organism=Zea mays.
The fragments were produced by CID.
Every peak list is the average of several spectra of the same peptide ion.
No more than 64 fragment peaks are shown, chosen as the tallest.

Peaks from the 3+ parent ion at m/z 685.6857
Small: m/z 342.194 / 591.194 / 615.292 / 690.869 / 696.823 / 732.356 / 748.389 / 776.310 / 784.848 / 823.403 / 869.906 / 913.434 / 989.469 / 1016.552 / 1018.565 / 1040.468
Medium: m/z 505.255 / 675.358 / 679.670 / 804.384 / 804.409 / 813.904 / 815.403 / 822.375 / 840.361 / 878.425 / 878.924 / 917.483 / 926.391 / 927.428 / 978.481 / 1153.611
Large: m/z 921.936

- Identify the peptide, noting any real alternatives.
  VLSEMDQVHVLEGLVSGDK
Estimated confidence: 99%

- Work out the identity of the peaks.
  505.255: y5
675.358: y7
804.409: y8
917.483: y9
1016.552: y10
1153.611: y11
690.869: y13 2+
748.389: y14 2+
813.904: y15 2+
878.425: y16 2+
921.936: y17 2+
978.481: y18 2+
869.906: y16-NH3 2+
913.434: y17-NH3 2+
679.670: parent-H2O 3+
342.194: internal VLE
878.924: y16 2+ M+1

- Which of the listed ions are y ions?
  y5, y7, y8, y9, y10, y11, y13, y14, y15, y16, y17 and y18.

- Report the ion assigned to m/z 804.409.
  The annotation at m/z 804.409 is y8, which stands for the last 8 residues (EGLVSGDK), charge 1+.